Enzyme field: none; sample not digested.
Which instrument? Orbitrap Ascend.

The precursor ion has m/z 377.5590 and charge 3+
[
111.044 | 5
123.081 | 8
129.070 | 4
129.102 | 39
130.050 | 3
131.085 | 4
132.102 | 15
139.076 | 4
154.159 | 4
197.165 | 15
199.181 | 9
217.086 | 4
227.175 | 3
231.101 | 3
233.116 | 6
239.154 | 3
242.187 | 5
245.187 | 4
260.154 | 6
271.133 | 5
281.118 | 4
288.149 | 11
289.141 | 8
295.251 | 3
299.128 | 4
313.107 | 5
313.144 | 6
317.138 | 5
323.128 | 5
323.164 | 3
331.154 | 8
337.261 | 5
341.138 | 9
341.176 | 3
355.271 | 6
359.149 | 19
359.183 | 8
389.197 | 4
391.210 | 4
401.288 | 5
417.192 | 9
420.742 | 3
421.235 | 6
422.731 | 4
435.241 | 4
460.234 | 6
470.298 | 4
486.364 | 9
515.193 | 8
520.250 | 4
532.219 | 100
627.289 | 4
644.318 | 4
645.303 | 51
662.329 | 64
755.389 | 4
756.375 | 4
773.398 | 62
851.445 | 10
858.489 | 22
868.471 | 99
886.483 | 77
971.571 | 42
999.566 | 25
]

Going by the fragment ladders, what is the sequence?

The precursor ion (m/z 377.5590, charge 3+) has a neutral mass of 1129.655 Da.

y fragments, read from the C-terminus, starting with one water and one proton (19.018):
y1 132.102: +113.084 = L/I
y2 245.187: +113.085 = L/I
y4 486.364: +241.177 = possibly K + L/I
From the final y ion to the full peptide (MH+): 644.30 = residues not identified by this step

b ladder (N-terminus first), start = proton (1.007):
b2 288.149: +287.142 = possibly M + R, or T + W
b3 417.192: +129.043 = E
b4 532.219: +115.027 = D
b5 645.303: +113.084 = L/I
b6 773.398: +128.095 = K
b7 886.483: +113.085 = L/I
b8 999.566: +113.083 = L/I
Step from the final b ion to the whole peptide (MH+ - H2O): 113.09 = L/I

What the steps support is [287.142]EDLKLLL; they leave the rest open. Read L as L or I.

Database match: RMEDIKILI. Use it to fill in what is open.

287.142: RM, 287.142 by calculation
Peptide mass: 1129.653 Da (calculated).

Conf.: 99%
Fragment ions:
ion	m/z
y1 +I	132.102
y2 +L	245.187
y4 +KI	486.364
b2 +RM	288.149
b3 +E	417.192
b4 +D	532.219
b5 +I	645.303
b6 +K	773.398
b7 +I	886.483
b8 +L	999.566
y2-H2O	227.175
b4-NH3	515.193
b5-H2O	627.289
b6-H2O	755.389
b6-NH3	756.375
b7-H2O	868.471
a2	260.154
a3	389.197
a7	858.489
a8	971.571
internal IK	242.187
internal IKI	355.271
internal DIKI	470.298